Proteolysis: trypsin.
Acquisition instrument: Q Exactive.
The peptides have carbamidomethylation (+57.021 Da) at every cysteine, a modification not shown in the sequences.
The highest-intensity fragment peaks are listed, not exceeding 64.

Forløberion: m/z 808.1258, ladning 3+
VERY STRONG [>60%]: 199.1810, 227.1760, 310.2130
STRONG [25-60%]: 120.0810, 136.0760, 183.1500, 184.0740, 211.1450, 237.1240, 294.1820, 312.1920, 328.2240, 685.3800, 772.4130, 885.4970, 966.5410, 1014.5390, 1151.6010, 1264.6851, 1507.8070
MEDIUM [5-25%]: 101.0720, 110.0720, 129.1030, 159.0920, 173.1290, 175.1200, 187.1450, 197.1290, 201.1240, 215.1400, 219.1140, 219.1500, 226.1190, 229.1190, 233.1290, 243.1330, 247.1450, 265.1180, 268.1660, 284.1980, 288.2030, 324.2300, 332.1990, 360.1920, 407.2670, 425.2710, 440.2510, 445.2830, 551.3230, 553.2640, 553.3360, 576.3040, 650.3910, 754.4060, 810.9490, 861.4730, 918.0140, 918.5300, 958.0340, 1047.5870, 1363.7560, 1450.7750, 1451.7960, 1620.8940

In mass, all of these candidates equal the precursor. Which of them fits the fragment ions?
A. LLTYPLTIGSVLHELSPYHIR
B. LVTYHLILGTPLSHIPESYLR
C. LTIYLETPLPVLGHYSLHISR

Candidate A: LLTYPLTIGSVLHELSPYHIR.

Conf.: 99%
Assigned peaks: 199.1810 (a2); 227.1760 (b2); 310.2130 (b3-18); 1151.6010 (y9); 183.1500 (int. PL-28); 237.1240 (int. TY-28); 1014.5390 (y8); 885.4970 (y7); 136.0760 (imm Y); 312.1920 (int. PLT); 966.5410 (y17(2+)); 328.2240 (b3); 211.1450 (int. PL); 772.4130 (y6); 294.1820 (int. PLT-18); 685.3800 (y5); 1264.6851 (y10); 1507.8070 (y13); 215.1400 (int. LT); 861.4730 (y15(2+)); 175.1200 (y1); 110.0720 (imm H); 173.1290 (int. LS-28); 754.4060 (y13(2+)); 265.1180 (int. TY); 187.1450 (int. LT-28); 810.9490 (y14(2+)); 576.3040 (y9(2+)); 197.1290 (int. LT-18); 958.0340 (y17-17(2+)); 288.2030 (y2); 201.1240 (int. LS); 1450.7750 (y12); 1363.7560 (y11); 918.0140 (b17(2+)); 1620.8940 (y14); 243.1330 (int. EL)